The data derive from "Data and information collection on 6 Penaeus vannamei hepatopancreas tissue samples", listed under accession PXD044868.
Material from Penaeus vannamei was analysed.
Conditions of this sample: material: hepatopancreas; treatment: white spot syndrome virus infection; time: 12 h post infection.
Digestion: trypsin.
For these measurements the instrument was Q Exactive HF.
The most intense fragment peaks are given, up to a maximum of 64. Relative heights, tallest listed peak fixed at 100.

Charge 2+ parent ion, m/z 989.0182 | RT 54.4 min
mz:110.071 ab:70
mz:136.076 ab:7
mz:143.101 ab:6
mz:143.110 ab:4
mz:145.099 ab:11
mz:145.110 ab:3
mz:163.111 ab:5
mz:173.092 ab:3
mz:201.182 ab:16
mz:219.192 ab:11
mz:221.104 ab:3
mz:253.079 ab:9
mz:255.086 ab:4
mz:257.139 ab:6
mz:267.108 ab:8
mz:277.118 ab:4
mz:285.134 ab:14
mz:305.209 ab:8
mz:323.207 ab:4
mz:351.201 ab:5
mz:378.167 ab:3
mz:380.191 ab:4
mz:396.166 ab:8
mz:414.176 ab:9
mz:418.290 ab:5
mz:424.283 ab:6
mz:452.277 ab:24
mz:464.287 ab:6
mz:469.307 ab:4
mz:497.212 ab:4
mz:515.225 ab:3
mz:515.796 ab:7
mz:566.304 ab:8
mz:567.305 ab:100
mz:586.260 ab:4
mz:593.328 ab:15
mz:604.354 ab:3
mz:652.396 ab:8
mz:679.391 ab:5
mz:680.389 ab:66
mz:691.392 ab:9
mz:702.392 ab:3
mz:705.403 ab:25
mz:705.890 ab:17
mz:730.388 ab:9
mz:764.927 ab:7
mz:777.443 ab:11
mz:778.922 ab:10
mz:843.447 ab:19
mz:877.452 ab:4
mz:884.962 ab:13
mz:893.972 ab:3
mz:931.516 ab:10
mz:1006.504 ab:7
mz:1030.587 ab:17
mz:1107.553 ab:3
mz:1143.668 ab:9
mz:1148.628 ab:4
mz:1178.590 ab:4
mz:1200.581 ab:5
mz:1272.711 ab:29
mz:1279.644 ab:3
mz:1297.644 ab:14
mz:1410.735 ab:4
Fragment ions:
1200.58	y11
1297.64	y12 +P
1410.74	y13 +L
452.28	b1 +(itraq8)-F
567.31	b2 +D
680.39	b3 +L
777.44	b4 +P
931.52	b6 +PG
1030.59	b7 +V
1143.67	b8 +L
1272.71	b9 +E
778.92	b11++ +HF
843.45	b12++ +E
893.97	b13++ +T
173.09	y2-H2O
1279.64	y12-H2O
884.96	b13-H2O++
424.28	a1
652.40	a3
257.14	int(HF-CO)
267.11	int(EH)
277.12	int(FE)
285.13	int(HF)
351.20	int(PPGV)
378.17	int(FET)
380.19	int(LEH)
396.17	int(EHF-H2O)
414.18	int(EHF)
464.29	int(PPGVL)
515.23	int(HFET)
593.33	int(PPGVLE)
110.07	imm. H
305.21	cleaved tag
Assignment: (itraq8)-FDLPPGVLEHFETAT (prob. 0.99)
Modifications: an iTRAQ 8-plex tag on the N-terminus
Formula: C85[13C]7H137N20[15N]O27
Calculated mass: 1976.0198 Da
Error: +1.0 ppm
Share of listed intensity explained: 71%
Observed mass: 1976.022 Da
Residues whose order the peaks leave open: P5-G6, H10-F11, A14-T15